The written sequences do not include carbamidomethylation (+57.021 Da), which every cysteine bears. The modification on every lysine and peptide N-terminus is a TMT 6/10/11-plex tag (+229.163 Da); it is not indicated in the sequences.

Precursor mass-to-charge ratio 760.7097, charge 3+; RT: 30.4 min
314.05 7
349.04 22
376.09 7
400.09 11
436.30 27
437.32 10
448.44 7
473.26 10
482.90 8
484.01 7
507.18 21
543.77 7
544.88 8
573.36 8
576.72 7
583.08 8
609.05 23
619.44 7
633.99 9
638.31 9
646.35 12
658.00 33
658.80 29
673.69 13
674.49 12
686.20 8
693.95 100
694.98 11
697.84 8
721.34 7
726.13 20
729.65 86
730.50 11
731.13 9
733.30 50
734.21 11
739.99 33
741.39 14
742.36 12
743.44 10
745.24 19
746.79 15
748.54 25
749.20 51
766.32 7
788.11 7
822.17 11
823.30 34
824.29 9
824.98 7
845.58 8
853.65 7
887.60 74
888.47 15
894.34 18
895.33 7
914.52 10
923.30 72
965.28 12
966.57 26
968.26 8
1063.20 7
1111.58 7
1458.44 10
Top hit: AMTLSPQEEVAAGQMASSSR
Confidence: 99%
Theoretical neutral mass: 2279.1089 Da | Bonds covered: 11 of 19 | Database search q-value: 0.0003 | From protein: Transforming acidic coiled-coil-containing protein 3 (TACC3, Q9Y6A5) | Order taken from the database: A1-L4, Q7-V10, S18-R20
Annotation: y3 (349.04) | y4 (436.30) | y5 (507.18) | y6 (638.31) | y7 (766.32) | y8 (823.30) | y9 (894.34) | y10 (965.28) | y14^2+ (726.13) | b4 (646.35) | b5 (733.30) | b10^2+ (658.00) | b11^2+ (693.95) | b12^2+ (729.65) | b14^2+ (822.17) | b15^2+ (887.60) | b16^2+ (923.30) | b17^2+ (966.57) | b13-H2O^2+ or y7-NH3 (749.20) | y4 13C (437.32) | b5 13C (734.21) | y8 13C (824.29) | y9 13C (895.33)

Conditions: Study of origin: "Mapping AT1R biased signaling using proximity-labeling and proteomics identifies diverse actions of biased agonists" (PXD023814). Sample from Homo sapiens. Conditions of this sample: material: cells (streptavidin-enriched proximity-labeled proteins); genotype: doxycycline-inducible AT1R-APEX overexpression; extract: biotin-streptavidin enrichment; method: TMT multiplexed labeling, Orbitrap. Protease used: trypsin. The spectra were recorded with CID fragmentation. Low-resolution MS/MS; allow 0.5 m/z on fragment masses.